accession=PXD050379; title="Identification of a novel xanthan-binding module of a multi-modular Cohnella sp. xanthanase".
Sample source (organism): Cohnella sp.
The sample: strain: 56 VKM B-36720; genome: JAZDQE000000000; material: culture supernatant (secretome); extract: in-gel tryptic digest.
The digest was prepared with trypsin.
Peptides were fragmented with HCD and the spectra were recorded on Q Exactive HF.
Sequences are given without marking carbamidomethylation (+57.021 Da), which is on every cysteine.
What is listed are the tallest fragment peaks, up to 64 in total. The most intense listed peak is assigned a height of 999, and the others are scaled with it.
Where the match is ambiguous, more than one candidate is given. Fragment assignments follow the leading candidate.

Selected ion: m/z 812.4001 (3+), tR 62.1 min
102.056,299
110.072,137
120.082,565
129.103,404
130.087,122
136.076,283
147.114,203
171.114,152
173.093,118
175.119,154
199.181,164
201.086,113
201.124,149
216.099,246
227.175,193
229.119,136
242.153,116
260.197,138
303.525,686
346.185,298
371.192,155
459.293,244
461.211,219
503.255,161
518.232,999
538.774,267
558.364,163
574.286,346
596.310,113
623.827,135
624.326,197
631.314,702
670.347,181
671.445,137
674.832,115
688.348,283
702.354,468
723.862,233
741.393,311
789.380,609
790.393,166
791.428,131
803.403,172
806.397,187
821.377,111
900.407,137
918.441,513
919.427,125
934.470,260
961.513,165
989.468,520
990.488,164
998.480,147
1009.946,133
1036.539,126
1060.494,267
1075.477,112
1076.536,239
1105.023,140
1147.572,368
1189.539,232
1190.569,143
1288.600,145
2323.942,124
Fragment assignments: none made
Peptide call: no peptide assigned